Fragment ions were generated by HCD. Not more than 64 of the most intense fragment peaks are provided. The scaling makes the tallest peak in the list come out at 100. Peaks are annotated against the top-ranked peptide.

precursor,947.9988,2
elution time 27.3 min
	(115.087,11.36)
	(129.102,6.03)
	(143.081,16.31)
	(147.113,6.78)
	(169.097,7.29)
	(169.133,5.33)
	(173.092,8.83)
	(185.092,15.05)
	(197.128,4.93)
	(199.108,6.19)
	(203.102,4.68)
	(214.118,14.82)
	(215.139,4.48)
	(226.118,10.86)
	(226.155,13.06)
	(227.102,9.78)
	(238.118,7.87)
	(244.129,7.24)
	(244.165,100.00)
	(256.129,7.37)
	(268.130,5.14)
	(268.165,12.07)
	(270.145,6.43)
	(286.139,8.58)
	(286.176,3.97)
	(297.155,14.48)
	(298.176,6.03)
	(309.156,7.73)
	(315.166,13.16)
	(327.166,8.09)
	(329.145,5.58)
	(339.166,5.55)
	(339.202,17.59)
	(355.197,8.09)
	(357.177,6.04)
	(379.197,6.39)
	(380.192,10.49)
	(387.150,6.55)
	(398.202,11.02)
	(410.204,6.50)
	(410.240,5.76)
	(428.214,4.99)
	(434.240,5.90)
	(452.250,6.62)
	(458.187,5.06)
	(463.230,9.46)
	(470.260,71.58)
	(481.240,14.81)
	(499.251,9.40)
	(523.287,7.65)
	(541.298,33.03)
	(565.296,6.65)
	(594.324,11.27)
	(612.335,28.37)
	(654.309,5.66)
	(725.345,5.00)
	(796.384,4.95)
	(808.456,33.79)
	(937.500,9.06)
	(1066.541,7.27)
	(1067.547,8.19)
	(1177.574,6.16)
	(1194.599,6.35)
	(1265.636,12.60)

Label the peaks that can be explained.
- 147.113: y(1) +K
- 244.165: y(2) +P
- 470.260: y(4) +PE
- 541.298: y(5) +A
- 612.335: y(6) +A
- 808.456: y(8) +PV
- 937.500: y(9) +E
- 1066.541: y(10) +E
- 1194.599: y(11) +Q
- 1265.636: y(12) +A
- 143.081: b(2) +AA
- 214.118: b(3) +A
- 315.166: b(4) +T
- 129.102: y(1)-H2O
- 226.155: y(2)-H2O
- 355.197: y(3)-H2O
- 452.250: y(4)-H2O
- 523.287: y(5)-H2O
- 594.324: y(6)-H2O
- 1177.574: y(11)-NH3
- 297.155: b(4)-H2O
- 398.202: b(5)-H2O
- 499.251: b(6)-H2O
- 115.087: a(2)
- 169.097: internal AP
- 169.133: internal PV-CO
- 173.092: internal AT
- 185.092: internal TT-H2O
- 197.128: internal PV
- 199.108: internal EP-CO
- 203.102: internal TT
- 215.139: internal TL
- 226.118: internal AAT-H2O
- 227.102: internal EP
- 244.129: internal AAT
- 268.165: internal PVA
- 286.176: internal TLA
- 329.145: internal AQE
- 339.202: internal PVAA
- 387.150: internal QEE
- 458.187: internal AQEE
- 565.296: internal PVAAPE
- 1067.547: y(10) 13C

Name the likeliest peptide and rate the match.
#1 AAATTTLAQEEPVAAPEPK (99%)

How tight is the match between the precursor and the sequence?
Error +7.7 ppm vs. calculated m/z 947.9915.

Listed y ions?
y1, y2, y4, y5, y6, y8, y9, y10, y11 and y12.

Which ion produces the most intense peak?
The signal at m/z 244.165 corresponds to y(2), namely the last 2 residues (PK), charge 1+.

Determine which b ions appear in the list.
b2, b3 and b4.